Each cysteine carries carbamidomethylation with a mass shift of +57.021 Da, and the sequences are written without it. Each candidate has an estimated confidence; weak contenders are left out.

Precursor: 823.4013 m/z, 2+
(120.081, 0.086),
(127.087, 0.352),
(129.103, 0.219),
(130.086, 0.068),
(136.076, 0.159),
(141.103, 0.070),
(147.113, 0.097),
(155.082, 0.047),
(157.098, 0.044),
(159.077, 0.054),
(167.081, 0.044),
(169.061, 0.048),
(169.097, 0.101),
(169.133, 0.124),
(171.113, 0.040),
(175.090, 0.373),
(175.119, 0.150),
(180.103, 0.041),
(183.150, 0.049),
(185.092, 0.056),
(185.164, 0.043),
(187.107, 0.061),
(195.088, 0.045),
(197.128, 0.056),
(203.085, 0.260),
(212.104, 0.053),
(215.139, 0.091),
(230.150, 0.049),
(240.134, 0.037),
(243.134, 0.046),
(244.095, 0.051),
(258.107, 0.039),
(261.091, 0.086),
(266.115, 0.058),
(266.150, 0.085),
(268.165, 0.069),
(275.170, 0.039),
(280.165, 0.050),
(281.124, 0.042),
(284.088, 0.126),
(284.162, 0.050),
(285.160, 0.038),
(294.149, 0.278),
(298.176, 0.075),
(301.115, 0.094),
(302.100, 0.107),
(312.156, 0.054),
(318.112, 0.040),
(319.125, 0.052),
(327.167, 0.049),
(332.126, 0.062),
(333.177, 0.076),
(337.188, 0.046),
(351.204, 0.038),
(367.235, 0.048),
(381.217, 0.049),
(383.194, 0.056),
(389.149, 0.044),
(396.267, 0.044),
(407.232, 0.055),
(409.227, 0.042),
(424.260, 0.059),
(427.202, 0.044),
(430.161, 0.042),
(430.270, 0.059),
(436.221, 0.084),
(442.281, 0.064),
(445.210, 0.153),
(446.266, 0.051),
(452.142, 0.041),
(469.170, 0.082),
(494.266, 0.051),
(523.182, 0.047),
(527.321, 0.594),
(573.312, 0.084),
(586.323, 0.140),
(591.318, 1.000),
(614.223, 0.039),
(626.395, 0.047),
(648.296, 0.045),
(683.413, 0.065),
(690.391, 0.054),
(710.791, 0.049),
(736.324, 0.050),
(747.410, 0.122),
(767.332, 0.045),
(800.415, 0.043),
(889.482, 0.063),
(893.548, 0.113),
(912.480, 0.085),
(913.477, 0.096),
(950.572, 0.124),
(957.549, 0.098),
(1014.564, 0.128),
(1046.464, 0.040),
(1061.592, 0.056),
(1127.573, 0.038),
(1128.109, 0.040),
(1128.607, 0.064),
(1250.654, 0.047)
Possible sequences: {"AMEGDQGPLGVPSIM(+15.99)K": 0.99}
PTMs: oxidation on M15; Calculated mass: 1644.7851 Da; Intensity explained: 54%; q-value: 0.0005; Taxon: Nitrospira moscoviensis; Precursor neutral mass: 1644.788 Da; Order not shown by the fragments: A1-M2, D5-Q6, P8-L9
Labelled peaks: 129.103 is y1-H2O | 130.086 is y1-NH3 | 147.113 is y1 | 175.090 is a2 | 203.085 is b2 | 230.150 is y2-CH4SO | 266.150 is int VPS-H2O | 268.165 is int GPL | 280.165 is int PSI-H2O | 284.088 is int EGD-H2O | 284.162 is int VPS | 294.149 is y2 | 298.176 is int PSI | 301.115 is int GDQ | 302.100 is int EGD | 318.112 is int MEG | 332.126 is b3 | 367.235 is int PLGV | 389.149 is b4 | 407.232 is y3 | 430.270 is y4-CH4SO | 445.210 is int PSIM(+15.99) | 494.266 is y4 | 527.321 is y5-CH4SO | 573.312 is y5-H2O | 591.318 is y5 | 614.223 is b6-H2O | 683.413 is y7-CH4SO | 690.391 is y6 | 747.410 is y7 | 893.548 is y9-CH4SO | 950.572 is y10-CH4SO | 957.549 is y9 | 1014.564 is y10

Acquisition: The sample comes from Nitrospira moscoviensis. Conditions of this sample: strain: M-1; genome: NZ_CP011801.1; material: cells; medium: NOB mineral salts medium with nitrite; setting: membrane bioreactor, steady state; extract: membrane protein fraction (DDM solubilised). Digest: trypsin. Run on Q Exactive.